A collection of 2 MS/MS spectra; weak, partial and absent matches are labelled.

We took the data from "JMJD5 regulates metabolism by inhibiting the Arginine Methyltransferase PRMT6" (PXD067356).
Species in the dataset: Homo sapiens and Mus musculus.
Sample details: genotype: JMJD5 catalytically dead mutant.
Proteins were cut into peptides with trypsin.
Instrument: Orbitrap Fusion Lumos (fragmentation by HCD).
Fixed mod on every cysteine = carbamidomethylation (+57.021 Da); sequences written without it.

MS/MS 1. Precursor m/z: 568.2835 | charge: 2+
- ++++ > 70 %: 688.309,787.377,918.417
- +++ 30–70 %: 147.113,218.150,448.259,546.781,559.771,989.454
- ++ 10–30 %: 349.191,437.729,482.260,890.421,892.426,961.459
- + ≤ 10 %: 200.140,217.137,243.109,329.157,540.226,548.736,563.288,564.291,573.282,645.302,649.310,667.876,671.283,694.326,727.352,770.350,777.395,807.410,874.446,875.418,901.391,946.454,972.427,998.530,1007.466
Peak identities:
* 147.113 = y1
* 218.150 = y2
* 349.191 = y3
* 448.259 = y4
* 563.288 = y5
* 694.326 = y6
* 807.410 = y7
* 482.260 = y8(2+)
* 329.157 = b2
* 573.282 = b4
* 688.309 = b5
* 787.377 = b6
* 918.417 = b7
* 989.454 = b8
* 200.140 = y2-H2O
* 671.283 = b5-NH3
* 770.350 = b6-NH3
* 901.391 = b7-NH3
* 972.427 = b8-NH3
* 890.421 = a7
* 961.459 = a8
* 559.771 = prec-NH3(2+)
Match: [+43.0058]-ERLMDVMAK
Chance of being right: 70%
Measured neutral mass: 1134.552 Da

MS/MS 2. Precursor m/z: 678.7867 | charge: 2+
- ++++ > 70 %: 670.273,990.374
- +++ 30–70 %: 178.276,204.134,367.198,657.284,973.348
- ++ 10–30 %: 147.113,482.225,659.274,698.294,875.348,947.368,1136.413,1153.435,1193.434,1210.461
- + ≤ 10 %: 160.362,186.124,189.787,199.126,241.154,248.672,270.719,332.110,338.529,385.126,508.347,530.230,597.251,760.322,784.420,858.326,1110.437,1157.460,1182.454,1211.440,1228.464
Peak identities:
* 147.113 = y1
* 204.134 = y2
* 367.198 = y3
* 482.225 = y4
* 597.251 = y5
* 698.294 = y6
* 1157.460 = y10
* 530.230 = b4
* 659.274 = b5
* 760.322 = b6
* 875.348 = b7
* 990.374 = b8
* 1153.435 = b9
* 1210.461 = b10
* 186.124 = y2-H2O
* 858.326 = b7-NH3
* 973.348 = b8-NH3
* 1136.413 = b9-NH3
* 1193.434 = b10-NH3
* 670.273 = prec-NH3(2+)
* 332.110 = internal-TDD
Match: [+43.0058]-RSNEETDDYGK
Chance of being right: 75%
Measured neutral mass: 1355.559 Da